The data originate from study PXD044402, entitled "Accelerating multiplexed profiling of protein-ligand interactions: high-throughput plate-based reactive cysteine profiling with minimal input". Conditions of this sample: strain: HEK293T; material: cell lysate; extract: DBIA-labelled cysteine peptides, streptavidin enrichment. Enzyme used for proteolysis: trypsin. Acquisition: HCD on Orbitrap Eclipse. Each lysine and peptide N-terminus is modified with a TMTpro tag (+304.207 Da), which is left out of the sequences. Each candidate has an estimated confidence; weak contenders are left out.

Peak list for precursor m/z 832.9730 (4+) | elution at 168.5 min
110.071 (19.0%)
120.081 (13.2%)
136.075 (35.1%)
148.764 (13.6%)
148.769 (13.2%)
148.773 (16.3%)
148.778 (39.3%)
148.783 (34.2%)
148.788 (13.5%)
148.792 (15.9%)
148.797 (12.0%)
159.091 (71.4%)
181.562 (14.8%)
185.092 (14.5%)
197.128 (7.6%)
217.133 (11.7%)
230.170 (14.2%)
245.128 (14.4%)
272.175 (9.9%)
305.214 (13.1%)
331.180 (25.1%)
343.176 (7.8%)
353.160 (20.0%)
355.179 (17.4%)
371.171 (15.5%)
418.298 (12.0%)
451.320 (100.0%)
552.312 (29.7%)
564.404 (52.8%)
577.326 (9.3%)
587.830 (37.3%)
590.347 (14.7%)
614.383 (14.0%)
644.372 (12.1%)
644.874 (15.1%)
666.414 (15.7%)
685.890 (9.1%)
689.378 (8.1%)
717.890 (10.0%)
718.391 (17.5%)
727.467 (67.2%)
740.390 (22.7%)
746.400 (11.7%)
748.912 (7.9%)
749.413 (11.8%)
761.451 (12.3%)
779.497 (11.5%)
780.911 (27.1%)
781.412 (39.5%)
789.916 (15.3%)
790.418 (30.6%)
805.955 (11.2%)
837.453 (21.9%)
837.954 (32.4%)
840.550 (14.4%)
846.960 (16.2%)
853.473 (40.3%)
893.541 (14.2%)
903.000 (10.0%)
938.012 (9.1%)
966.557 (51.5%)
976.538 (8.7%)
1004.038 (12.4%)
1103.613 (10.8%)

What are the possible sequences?
TNGYLIHALM[+15.9949]GSIISNLPSWIYLK (confidence 99%)

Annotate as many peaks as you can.
y1 451.32
Imm-W 159.09
y3 727.47
y2 564.40
b6 966.56
b5 853.47
b12-H2O 2+ isotope 781.41
b8 2+ 587.83
Imm-Y 136.08
b13-H2O 2+ isotope 837.95
b7 2+ 552.31
b12-H2O 2+ 780.91
b4 740.39
b13-H2O 2+ 837.45
internal PSW-H2O 353.16
Imm-H 110.07
internal PSW 371.17
b12 2+ 789.92
b9 2+ isotope 644.87
internal PS 185.09
y4 840.55
cleaved tag 305.21
b9 2+ 644.37
b11 2+ 746.40
b7 1103.61
b10 2+ 717.89
b14 2+ 903.00
b3 577.33
b15-NH3 2+ 938.01

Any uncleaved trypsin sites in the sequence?
Zero.